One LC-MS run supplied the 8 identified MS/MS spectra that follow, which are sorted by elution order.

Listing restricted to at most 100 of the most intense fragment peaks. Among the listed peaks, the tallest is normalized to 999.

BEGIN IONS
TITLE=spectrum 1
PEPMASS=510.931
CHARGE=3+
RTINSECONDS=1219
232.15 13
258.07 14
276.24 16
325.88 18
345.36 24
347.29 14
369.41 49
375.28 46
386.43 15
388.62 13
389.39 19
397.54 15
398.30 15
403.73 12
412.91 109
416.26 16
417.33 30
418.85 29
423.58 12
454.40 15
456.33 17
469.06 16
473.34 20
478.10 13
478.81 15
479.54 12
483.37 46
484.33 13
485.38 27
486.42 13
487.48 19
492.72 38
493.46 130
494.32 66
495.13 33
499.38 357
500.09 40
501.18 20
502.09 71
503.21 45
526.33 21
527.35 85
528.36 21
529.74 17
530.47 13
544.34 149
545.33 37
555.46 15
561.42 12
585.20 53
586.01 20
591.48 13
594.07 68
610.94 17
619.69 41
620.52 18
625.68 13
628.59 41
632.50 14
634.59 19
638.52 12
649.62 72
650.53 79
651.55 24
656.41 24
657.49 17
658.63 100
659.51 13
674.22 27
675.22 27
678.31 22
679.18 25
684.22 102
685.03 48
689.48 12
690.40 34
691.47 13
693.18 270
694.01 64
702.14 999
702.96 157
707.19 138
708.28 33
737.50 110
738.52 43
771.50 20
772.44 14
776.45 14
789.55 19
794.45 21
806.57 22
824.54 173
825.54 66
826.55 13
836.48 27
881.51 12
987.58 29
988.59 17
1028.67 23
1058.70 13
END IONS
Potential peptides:
1. KSEQAYSSFKVEK [high, 99%]
Cleavages seen: 10 of 12
Peak labels: 375.28 y(3) | 650.53 y(5) | 737.50 y(6) | 369.41 y(6)^2+ | 824.54 y(7) | 412.91 y(7)^2+ | 987.58 y(8) | 594.07 y(10)^2+ | 658.63 y(11)^2+ | 702.14 y(12)^2+ | 473.34 b(4) | 544.34 b(5) | 794.45 b(7) | 1028.67 b(9) | 526.33 b(5)-18 | 527.35 b(5)-17 | 690.40 b(6)-17 | 684.22 b(12)-18^2+ or b(12)-17^2+ | 693.18 b(12)^2+ or y(12)-18^2+ | 528.36 b(5)-17 isotope | 545.33 b(5) isotope | 651.55 y(5) isotope | 691.47 b(6)-17 isotope | 738.52 y(6) isotope | 825.54 y(7) isotope | 988.59 y(8) isotope

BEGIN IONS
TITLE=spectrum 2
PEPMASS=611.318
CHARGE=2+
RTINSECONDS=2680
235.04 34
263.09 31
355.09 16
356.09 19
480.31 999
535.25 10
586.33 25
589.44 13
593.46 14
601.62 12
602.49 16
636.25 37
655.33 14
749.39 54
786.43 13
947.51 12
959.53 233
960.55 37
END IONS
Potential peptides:
1. YVPIITDGGMR [fairly high, 90%]
Cleavages seen: 3 of 10
Peak labels: 636.25 y(6) | 749.39 y(7) | 959.53 y(9) | 480.31 y(9)^2+ | 263.09 b(2) | 586.33 b(5) | 235.04 a(2) | 960.55 y(9) isotope

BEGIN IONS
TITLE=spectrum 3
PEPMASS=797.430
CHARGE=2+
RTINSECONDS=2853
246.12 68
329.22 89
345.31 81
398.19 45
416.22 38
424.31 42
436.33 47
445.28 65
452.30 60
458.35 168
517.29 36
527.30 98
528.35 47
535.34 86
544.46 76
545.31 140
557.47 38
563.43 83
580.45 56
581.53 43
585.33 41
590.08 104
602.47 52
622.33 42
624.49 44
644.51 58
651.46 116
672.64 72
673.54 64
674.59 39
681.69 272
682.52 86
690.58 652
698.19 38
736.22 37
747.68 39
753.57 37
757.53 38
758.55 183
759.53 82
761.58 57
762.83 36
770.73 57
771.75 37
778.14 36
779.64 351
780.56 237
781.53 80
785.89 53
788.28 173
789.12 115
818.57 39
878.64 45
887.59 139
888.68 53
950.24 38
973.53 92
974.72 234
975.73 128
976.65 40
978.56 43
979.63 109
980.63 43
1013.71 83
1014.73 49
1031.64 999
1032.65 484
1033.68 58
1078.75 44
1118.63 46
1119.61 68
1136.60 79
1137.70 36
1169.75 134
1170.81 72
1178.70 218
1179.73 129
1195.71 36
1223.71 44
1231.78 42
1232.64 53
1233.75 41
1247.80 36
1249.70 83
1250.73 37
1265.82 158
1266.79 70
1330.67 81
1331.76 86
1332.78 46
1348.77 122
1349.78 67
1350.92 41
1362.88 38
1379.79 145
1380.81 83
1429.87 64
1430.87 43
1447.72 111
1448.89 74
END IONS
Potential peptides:
1. TINSFGSENSVLVVK [high, 99%]
Cleavages seen: 13 of 14
Peak labels: 246.12 y(2) | 345.31 y(3) | 458.35 y(4) | 557.47 y(5) | 644.51 y(6) | 758.55 y(7) | 887.59 y(8) | 974.72 y(9) | 1031.64 y(10) | 1178.70 y(11) | 590.08 y(11)^2+ | 1265.82 y(12) | 1379.79 y(13) | 690.58 y(13)^2+ | 329.22 b(3) | 416.22 b(4) | 563.43 b(5) | 1136.60 b(11) | 1249.70 b(12) | 1348.77 b(13) | 1447.72 b(14) | 1013.71 y(10)-18 | 1247.80 y(12)-18 | 398.19 b(4)-18 | 545.31 b(5)-18 | 602.47 b(6)-18 | 1118.63 b(11)-18 | 1119.61 b(11)-17 | 1232.64 b(12)-17 | 1330.67 b(13)-18 | 1331.76 b(13)-17 | 1429.87 b(14)-18 | 535.34 a(5) | 759.53 y(7) isotope | 888.68 y(8) isotope | 975.73 y(9) isotope | 1014.73 y(10)-18 isotope | 1032.65 y(10) isotope | 1137.70 b(11) isotope | 1179.73 y(11) isotope | 1233.75 b(12)-17 isotope | 1250.73 b(12) isotope | 1266.79 y(12) isotope | 1332.78 b(13)-17 isotope | 1349.78 b(13) isotope | 1380.81 y(13) isotope | 1448.89 b(14) isotope

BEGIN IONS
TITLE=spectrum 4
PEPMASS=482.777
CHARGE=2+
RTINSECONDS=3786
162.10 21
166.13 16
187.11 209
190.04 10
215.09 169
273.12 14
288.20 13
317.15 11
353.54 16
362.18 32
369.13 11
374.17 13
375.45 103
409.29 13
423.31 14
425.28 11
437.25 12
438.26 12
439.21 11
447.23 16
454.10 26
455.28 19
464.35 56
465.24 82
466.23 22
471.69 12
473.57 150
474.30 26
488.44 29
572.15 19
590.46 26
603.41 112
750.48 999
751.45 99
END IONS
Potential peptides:
1. TLFDLSLR [high, 99%]
Cleavages seen: 4 of 7
Peak labels: 375.45 y(3) | 488.44 y(4) | 603.41 y(5) | 750.48 y(6) | 215.09 b(2) | 362.18 b(3) | 590.46 b(5) | 187.11 a(2) | 473.57 parent-18^2+ | 751.45 y(6) isotope

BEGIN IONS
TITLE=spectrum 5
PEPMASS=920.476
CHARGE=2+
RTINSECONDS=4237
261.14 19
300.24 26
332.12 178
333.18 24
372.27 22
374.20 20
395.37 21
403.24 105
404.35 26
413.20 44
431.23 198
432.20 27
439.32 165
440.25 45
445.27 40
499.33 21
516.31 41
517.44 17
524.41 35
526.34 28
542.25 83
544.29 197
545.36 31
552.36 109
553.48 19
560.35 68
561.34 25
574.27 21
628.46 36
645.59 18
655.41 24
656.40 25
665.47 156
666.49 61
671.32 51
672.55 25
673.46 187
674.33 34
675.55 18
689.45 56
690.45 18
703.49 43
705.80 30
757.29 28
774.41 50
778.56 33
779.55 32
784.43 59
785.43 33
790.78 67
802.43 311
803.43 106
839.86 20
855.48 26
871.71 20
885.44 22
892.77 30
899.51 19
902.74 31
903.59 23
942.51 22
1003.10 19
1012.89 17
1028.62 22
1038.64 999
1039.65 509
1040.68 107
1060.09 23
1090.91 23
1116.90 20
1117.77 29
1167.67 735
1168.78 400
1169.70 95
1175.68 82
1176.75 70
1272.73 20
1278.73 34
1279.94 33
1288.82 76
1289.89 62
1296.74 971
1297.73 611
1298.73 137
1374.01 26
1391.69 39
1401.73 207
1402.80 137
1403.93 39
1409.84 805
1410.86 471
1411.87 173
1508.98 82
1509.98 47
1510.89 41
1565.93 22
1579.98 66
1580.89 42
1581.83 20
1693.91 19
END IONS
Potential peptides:
1. MEAVIEEPYILIYEK [high, 99%]
Cleavages seen: 12 of 14
Peak labels: 439.32 y(3) | 552.36 y(4) | 665.47 y(5) | 778.56 y(6) | 1038.64 y(8) | 1167.67 y(9) | 1296.74 y(10) | 1409.84 y(11) | 1508.98 y(12) | 1579.98 y(13) | 261.14 b(2) | 332.12 b(3) | 431.23 b(4) | 544.29 b(5) | 673.46 b(6) | 802.43 b(7) | 899.51 b(8) | 1175.68 b(10) | 1288.82 b(11) | 1401.73 b(12) | 1693.91 b(14) | 1278.73 y(10)-18 | 413.20 b(4)-18 | 526.34 b(5)-18 | 655.41 b(6)-18 | 656.40 b(6)-17 | 784.43 b(7)-18 | 403.24 a(4) | 516.31 a(5) | 774.41 a(7) | 432.20 b(4) isotope | 440.25 y(3) isotope | 545.36 b(5) isotope | 553.48 y(4) isotope | 666.49 y(5) isotope | 674.33 b(6) isotope | 785.43 b(7)-18 isotope | 803.43 b(7) isotope | 1039.65 y(8) isotope | 1168.78 y(9) isotope | 1176.75 b(10) isotope | 1289.89 b(11) isotope | 1297.73 y(10) isotope | 1402.80 b(12) isotope | 1410.86 y(11) isotope | 1509.98 y(12) isotope | 1580.89 y(13) isotope

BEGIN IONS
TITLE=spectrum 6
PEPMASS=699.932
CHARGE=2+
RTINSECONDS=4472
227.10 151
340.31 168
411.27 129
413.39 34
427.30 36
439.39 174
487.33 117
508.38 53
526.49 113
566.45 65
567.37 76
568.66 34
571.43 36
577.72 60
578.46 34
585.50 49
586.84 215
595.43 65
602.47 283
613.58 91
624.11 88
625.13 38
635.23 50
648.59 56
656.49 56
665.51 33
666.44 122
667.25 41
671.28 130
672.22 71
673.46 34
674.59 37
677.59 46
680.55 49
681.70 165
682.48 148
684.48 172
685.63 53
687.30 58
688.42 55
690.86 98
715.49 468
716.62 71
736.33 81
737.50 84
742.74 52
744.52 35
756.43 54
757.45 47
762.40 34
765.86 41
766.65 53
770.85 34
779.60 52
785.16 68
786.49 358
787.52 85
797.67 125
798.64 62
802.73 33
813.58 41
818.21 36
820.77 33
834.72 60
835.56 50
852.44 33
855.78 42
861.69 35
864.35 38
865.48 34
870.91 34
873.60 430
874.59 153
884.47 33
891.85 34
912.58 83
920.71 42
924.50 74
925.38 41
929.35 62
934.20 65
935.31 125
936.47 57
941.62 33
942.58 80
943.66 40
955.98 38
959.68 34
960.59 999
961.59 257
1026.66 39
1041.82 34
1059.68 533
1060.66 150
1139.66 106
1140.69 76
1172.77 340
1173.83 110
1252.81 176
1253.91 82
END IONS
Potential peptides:
1. LLIVSSAIDNLLK [high, 99%]
Cleavages seen: 11 of 12
Peak labels: 487.33 y(4) | 602.47 y(5) | 715.49 y(6) | 786.49 y(7) | 873.60 y(8) | 960.59 y(9) | 1059.68 y(10) | 1172.77 y(11) | 586.84 y(11)^2+ | 227.10 b(2) | 340.31 b(3) | 439.39 b(4) | 526.49 b(5) | 613.58 b(6) | 684.48 b(7) | 797.67 b(8) | 912.58 b(9) | 1026.66 b(10) | 1139.66 b(11) | 1252.81 b(12) | 942.58 y(9)-18 | 508.38 b(5)-18 | 595.43 b(6)-18 | 666.44 b(7)-18 | 779.60 b(8)-18 | 656.49 a(7) | 690.86 parent-18^2+ | 667.25 b(7)-18 isotope | 685.63 b(7) isotope | 716.62 y(6) isotope | 787.52 y(7) isotope | 798.64 b(8) isotope | 874.59 y(8) isotope | 961.59 y(9) isotope | 1060.66 y(10) isotope | 1140.69 b(11) isotope | 1173.83 y(11) isotope | 1253.91 b(12) isotope

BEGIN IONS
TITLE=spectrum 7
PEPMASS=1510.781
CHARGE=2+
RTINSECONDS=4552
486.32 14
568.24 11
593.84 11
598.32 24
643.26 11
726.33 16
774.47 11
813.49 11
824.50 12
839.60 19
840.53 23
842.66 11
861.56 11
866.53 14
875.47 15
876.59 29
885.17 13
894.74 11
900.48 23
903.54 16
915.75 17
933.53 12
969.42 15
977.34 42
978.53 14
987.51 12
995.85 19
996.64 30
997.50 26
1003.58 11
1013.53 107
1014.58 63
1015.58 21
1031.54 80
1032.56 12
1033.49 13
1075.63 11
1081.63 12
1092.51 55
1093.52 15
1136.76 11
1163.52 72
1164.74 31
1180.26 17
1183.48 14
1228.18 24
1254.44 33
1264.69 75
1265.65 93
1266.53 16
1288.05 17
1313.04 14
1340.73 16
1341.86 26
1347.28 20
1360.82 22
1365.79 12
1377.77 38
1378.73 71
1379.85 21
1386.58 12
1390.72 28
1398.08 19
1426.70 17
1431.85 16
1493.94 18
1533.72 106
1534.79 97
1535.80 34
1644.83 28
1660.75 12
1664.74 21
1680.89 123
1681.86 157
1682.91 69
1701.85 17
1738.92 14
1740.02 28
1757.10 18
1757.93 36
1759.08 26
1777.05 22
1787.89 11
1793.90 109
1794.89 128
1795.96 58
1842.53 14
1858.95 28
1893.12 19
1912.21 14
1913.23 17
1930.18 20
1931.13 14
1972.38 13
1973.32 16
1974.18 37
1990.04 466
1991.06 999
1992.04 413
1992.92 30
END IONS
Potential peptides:
1. GIASVSMQTGVPVIFGVITADTMEQAIER [fairly high, 90%]
Cleavages seen: 10 of 28
Peak labels: 876.59 y(7) | 977.34 y(8) | 1092.51 y(9) | 1163.52 y(10) | 1264.69 y(11) | 1377.77 y(12) | 1533.72 y(14) | 1680.89 y(15) | 1793.90 y(16) | 1990.04 y(18) | 1031.54 b(11) | 598.32 y(5)-18 | 1013.53 b(11)-18 | 1740.02 b(18)-17 | 978.53 y(8) isotope | 1032.56 b(11) isotope | 1093.52 y(9) isotope | 1534.79 y(14) isotope | 1681.86 y(15) isotope | 1794.89 y(16) isotope

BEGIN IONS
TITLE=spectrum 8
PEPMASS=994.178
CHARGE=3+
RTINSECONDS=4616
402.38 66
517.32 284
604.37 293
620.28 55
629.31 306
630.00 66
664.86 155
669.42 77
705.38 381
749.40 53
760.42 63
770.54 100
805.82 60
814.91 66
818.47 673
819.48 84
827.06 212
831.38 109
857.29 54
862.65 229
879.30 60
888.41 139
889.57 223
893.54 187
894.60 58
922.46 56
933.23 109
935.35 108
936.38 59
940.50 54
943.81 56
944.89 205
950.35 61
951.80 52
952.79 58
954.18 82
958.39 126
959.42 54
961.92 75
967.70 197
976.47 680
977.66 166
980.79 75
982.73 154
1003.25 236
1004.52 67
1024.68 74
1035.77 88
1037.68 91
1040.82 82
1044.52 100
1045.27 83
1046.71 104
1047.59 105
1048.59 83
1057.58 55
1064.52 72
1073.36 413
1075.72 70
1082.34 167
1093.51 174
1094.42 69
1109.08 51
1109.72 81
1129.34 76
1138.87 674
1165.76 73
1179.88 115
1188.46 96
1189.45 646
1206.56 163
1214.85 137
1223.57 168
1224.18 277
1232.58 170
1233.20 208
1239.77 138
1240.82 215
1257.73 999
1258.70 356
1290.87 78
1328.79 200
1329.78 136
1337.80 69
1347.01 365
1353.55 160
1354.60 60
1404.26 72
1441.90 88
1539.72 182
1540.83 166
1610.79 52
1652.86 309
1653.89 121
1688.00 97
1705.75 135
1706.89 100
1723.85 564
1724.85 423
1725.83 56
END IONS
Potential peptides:
1. IFSSTDLESLLM(ox)GELAPLASAITSDINR [high, 99%]
Cleavages seen: 17 of 27
Peak labels: 402.38 y(3) | 517.32 y(4) | 604.37 y(5) | 705.38 y(6) | 818.47 y(7) | 889.57 y(8) | 976.47 y(9) | 1047.59 y(10) | 1257.73 y(12) | 629.31 y(12)^2+ | 1328.79 y(13) | 664.86 y(13)^2+ | 1441.90 y(14) | 888.41 y(17)^2+ | 944.89 y(18)^2+ | 1044.52 y(20)^2+ | 1109.08 y(21)^2+ | 1165.76 y(22)^2+ | 893.54 b(8) | 1093.51 b(10) | 1206.56 b(11) | 1539.72 b(14) | 770.54 b(14)^2+ | 1652.86 b(15) | 827.06 b(15)^2+ | 1723.85 b(16) | 862.65 b(16)^2+ | 967.70 b(18)^2+ | 1003.25 b(19)^2+ | 1046.71 b(20)^2+ | 1082.34 b(21)^2+ | 1138.87 b(22)^2+ | 1189.45 b(23)^2+ | 1232.58 b(24)^2+ | 1347.01 b(26)^2+ | 1239.77 y(12)-18 | 1035.77 y(20)-18^2+ | 1037.68 b(20)-18^2+ | 1073.36 b(21)-18^2+ | 1337.80 b(26)-18^2+ | 1223.57 y(23)^2+ or b(24)-18^2+ | 819.48 y(7) isotope | 894.60 b(8) isotope | 977.66 y(9) isotope | 1048.59 y(10) isotope | 1094.42 b(10) isotope | 1258.70 y(12) isotope | 1329.78 y(13) isotope | 1540.83 b(14) isotope | 1653.89 b(15) isotope | 1724.85 b(16) isotope

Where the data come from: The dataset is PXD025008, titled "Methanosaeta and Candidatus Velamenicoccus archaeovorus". Sample conditions: run type: fraction series; organism: Methanosaeta and Candidatus Velamenicoccus archaeovorus (enrichment culture); material: cells; medium: methanogenic medium with limonene as carbon source; extract: 10 000 S pellet (10kS cells); fraction: gel slice 10. The proteins underwent trypsin digestion. Setup: LTQ Orbitrap Velos, CID. Fragment masses are of low resolution, good to about 0.5 m/z.